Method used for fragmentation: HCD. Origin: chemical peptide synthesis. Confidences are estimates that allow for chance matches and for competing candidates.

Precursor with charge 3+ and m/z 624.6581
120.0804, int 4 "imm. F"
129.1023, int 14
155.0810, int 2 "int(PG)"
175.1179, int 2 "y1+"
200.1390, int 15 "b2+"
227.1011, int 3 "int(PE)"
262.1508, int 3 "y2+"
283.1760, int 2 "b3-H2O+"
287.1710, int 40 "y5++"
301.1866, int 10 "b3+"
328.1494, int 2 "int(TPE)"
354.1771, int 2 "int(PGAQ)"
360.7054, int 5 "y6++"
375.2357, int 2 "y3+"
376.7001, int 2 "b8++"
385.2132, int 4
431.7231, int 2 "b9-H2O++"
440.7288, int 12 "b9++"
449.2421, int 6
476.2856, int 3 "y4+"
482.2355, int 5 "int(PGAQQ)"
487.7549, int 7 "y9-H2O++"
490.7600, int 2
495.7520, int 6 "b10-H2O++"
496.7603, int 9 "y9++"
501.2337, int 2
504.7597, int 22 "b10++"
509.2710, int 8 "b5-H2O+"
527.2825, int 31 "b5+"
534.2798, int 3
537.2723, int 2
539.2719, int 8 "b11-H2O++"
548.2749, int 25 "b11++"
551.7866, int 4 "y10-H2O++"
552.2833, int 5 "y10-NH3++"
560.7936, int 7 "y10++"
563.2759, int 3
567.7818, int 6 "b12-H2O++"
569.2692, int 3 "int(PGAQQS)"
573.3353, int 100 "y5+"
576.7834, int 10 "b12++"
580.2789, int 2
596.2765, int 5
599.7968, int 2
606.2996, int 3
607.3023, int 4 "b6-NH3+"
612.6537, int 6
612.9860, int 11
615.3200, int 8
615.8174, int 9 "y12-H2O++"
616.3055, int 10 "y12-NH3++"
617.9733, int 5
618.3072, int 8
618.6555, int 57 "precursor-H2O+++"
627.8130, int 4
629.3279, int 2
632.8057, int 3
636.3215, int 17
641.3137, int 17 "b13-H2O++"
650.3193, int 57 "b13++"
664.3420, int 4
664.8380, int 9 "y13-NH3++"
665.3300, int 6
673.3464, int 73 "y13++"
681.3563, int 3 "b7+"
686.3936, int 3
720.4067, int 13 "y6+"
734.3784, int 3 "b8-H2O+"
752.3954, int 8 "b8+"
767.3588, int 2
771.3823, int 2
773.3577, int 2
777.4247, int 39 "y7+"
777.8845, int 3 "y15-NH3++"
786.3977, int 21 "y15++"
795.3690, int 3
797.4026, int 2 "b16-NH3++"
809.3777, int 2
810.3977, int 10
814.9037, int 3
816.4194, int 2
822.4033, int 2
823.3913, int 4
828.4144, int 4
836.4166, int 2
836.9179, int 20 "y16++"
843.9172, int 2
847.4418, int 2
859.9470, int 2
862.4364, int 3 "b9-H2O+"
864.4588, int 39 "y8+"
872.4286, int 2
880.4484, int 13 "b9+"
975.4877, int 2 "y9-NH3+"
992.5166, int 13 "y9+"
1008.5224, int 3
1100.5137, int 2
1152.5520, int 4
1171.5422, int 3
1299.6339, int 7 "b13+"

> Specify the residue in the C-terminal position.
Arginine, i.e. R.

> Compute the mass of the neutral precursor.
1870.952 Da; that is (m/z − 1.00728) times 3.

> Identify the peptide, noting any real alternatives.
AKTPEPGAQQSGFPTLSR (prob. 99%)